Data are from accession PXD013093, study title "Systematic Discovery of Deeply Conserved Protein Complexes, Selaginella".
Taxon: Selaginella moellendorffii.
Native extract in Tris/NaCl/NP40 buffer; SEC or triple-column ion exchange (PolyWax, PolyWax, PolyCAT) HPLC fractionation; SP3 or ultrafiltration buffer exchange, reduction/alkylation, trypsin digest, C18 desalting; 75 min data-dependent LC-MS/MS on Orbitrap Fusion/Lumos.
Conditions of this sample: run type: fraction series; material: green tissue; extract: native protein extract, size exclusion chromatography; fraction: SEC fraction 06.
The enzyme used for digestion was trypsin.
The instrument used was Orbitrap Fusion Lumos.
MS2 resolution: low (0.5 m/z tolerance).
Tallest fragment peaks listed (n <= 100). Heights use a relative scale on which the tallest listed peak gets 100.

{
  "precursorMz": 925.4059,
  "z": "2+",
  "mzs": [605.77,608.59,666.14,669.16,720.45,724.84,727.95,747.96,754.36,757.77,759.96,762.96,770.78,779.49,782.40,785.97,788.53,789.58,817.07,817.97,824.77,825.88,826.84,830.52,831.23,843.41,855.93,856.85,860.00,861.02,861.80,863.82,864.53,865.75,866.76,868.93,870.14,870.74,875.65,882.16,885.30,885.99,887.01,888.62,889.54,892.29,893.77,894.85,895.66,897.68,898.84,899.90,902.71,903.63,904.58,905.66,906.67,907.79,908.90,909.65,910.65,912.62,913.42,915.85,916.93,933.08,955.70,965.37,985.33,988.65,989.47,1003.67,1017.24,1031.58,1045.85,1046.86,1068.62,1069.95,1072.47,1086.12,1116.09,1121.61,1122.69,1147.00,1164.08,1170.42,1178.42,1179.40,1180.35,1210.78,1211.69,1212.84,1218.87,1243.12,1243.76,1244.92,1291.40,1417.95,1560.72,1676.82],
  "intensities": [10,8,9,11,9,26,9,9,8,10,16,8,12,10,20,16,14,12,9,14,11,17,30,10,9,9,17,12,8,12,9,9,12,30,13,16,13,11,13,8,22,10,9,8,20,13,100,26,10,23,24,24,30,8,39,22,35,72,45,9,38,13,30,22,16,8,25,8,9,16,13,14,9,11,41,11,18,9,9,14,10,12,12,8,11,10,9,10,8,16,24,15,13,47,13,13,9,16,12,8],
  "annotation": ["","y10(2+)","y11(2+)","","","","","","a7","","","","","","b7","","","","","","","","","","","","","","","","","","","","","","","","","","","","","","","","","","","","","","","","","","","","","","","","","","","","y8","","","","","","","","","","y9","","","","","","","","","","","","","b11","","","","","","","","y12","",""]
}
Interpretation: (ac)-ASMTSDM(ox)IESVQEAHR, probability 90%
Calculated mass: 1848.7982 Da; Error: -0.5 ppm; Intensity explained: 7%; Bonds covered: 6 of 15